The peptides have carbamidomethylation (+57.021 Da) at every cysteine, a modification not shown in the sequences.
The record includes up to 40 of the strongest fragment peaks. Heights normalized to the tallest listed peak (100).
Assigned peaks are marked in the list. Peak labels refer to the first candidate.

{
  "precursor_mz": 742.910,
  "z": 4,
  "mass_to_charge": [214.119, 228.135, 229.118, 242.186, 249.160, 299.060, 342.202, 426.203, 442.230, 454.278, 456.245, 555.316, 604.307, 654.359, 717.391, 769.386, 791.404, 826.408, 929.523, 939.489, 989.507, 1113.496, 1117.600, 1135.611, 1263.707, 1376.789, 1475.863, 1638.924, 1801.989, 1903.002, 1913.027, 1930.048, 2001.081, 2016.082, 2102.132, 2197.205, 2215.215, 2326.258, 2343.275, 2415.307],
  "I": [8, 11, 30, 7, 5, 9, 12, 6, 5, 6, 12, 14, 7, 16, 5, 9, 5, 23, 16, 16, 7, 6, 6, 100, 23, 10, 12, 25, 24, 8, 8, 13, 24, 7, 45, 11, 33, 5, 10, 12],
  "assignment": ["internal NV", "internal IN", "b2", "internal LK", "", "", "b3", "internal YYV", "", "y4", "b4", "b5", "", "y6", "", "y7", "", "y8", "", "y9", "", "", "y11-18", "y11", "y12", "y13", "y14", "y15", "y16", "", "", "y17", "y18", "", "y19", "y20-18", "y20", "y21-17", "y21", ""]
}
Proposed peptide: DLINVAQLTAQYYVLKPVLGN[+0.9840]AEHAVK, firm
Mods: deamidation on N21; Chemical formula: C136H218N34O40; Calculated mass: 2967.6070 Da; Intensity explained: 84%; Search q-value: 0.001; Protein match: Phosphoglucomutase (pgm, A0A7H8UJR2); Residues: 15-41; Organism: Enterobacter cloacae

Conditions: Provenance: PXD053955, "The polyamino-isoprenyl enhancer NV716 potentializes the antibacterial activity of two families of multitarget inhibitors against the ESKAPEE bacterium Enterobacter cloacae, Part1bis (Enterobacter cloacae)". Sample: Enterobacter cloacae. The sample: strain: ATCC 23355; material: cell lysate; extract: streptavidin enrichment of click-labelled proteins. The enzyme used for digestion was trypsin. Acquisition was done on Q Exactive Plus. Multiply charged fragments may be listed at their singly charged m/z, since the data were charge-deconvoluted.